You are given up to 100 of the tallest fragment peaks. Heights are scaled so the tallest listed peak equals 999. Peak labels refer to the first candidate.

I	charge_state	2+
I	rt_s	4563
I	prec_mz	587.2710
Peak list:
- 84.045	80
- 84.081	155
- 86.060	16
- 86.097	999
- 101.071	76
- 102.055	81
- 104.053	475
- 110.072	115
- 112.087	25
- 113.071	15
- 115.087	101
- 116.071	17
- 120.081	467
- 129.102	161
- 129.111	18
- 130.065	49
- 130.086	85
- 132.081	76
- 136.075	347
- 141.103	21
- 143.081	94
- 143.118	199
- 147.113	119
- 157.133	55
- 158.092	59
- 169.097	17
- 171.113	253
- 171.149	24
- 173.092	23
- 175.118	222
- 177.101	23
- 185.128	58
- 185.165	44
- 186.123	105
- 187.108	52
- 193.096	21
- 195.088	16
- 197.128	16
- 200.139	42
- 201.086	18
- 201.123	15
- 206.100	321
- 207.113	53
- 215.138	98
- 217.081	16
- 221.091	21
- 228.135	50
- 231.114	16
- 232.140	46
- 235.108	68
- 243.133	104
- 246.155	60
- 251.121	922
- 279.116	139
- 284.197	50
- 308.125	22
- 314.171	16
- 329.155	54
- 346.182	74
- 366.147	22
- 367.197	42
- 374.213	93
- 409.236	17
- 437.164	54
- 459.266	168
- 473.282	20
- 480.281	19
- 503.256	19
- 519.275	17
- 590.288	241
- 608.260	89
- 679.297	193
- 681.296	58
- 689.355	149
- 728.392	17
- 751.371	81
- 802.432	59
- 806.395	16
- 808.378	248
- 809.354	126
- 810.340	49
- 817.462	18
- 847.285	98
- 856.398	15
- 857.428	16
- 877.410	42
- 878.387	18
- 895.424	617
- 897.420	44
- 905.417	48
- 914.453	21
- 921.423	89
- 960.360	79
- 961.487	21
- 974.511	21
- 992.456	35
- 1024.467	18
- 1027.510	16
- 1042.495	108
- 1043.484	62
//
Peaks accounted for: imm. E-H2O = 84.045; imm. L/I = 86.097; imm. E = 102.055; imm. M = 104.053; imm. R-NH3 = 112.087; imm. F = 120.081; imm. Y = 136.075; y1-NH3 = 158.092; y1 = 175.118; int. GY-CO = 193.096; int. LN-CO = 200.139; int. FS-CO = 207.113; int. EL-CO = 215.138; int. GY = 221.091; int. LN = 228.135; y2 = 232.140; int. FS = 235.108; int. EL = 243.133; a2 = 251.121; b2 = 279.116; int. SGY = 308.125; y3-NH3 = 329.155; y3 = 346.182; b3 = 366.147; int. SGYE = 437.164; y4 = 459.266; y6 = 751.371; b7-H2O = 810.340; y8-H2O = 877.410; y8 = 895.424; y9 = 1042.495
Top candidate: MFSGYELNGR
Match confidence: secure
Theoretical neutral mass: 1172.5284 Da | Matched intensity: 55% | Backbone bonds with an ion: 8 of 9 | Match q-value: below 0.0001 | Stretches of unproven order: Y5-E6
Probable co-eluting peptide: SDGHDDYGLLVSEQAR (3+), giving y2 = 246.155; y3 = 374.213; y4 = 503.256; y5 = 590.288; y6 = 689.355; b8 = 847.285; b9 = 960.360

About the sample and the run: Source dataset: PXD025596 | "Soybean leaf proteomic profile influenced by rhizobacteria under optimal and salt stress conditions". The sample analysed here came from Glycine max. Soybean seeds were inoculated with the rhizobacteria Rhizobium sp. SL42, Hydrogenophaga sp. SL48, or both, with or without Bradyrhizobium japonicum, and grown under optimal or 150 mM NaCl conditions. Leaf proteomes were compared between inoculated and control plants to study growth promotion and salt stress responses. Proteins were proteolysed with trypsin. Which instrument? Q Exactive HF.